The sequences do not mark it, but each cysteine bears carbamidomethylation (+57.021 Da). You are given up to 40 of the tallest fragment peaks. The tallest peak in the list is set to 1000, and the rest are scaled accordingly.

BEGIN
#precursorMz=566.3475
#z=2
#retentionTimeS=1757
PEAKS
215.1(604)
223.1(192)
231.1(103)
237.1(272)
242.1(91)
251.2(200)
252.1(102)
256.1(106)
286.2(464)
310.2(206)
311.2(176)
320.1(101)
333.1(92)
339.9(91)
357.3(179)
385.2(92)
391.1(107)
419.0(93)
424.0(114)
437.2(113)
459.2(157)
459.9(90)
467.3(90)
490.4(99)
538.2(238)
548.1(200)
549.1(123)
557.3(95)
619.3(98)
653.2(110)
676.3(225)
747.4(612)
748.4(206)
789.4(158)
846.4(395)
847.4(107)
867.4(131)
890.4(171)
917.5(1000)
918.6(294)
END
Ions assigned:
357.3,y3 +PIK
676.3,y5 +YR
747.4,y6 +A
846.4,y7 +V
424.0,y7++
917.5,y8 +A
459.2,y8++
215.1,b2 +TI
286.2,b3 +A
385.2,b4 +V
619.3,b6 +AY
242.1,y2-H2O
557.3,parent-H2O++
748.4,y6 isotope
847.4,y7 isotope
918.6,y8 isotope
Putative IDs:
* TIAVAYRPIK - 99%
Modifications: none
Calculated monoisotopic mass: 1130.6812 Da
Precursor mass error: -0.6 ppm
Bond coverage: 6 of 9
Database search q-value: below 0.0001
Protein match: Calcium-transporting ATPase (yloB, O34431)

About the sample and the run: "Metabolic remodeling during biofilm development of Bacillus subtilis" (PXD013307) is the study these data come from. The specimen is from Bacillus subtilis subsp. subtilis NCIB 3610 = ATCC 6051 = DSM 10. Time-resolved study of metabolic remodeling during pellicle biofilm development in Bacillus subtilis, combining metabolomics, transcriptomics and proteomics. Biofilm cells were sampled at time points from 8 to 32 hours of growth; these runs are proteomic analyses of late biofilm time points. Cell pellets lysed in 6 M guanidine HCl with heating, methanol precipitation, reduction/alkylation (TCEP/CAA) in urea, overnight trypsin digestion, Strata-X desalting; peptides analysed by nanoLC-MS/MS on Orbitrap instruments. Sample conditions: strain: NCIB 3610; material: pellicle biofilm cells; time: 28 h. Protease: trypsin. Fragmentation mode: HCD. Fragment m/z values are accurate only to about 0.5.